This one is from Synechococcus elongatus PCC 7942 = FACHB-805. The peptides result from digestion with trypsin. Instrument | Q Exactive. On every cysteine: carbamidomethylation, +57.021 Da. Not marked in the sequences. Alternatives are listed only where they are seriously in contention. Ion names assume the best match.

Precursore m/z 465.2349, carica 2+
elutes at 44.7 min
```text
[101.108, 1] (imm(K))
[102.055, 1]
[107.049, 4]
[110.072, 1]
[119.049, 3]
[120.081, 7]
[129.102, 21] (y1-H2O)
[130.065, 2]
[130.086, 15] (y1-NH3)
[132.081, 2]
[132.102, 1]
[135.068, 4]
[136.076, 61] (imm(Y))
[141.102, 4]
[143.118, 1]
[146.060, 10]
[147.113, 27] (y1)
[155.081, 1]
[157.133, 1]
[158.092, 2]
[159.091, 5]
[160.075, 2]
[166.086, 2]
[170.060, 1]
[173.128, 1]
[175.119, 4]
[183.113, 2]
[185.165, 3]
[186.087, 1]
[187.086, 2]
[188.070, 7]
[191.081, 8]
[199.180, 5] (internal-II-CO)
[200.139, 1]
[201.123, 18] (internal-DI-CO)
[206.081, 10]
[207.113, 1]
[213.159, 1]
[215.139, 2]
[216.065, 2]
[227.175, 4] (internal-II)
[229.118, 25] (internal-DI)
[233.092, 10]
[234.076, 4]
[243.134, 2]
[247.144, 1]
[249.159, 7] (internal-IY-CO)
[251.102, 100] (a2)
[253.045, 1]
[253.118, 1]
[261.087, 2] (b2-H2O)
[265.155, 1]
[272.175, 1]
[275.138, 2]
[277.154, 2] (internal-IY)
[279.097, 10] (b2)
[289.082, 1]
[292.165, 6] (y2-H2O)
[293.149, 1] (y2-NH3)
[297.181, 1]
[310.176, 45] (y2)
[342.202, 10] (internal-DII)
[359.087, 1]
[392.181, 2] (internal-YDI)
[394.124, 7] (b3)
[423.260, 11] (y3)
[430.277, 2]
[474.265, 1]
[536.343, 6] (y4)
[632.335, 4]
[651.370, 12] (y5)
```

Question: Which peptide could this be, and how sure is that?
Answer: {"DYDIIYK": "very strong"}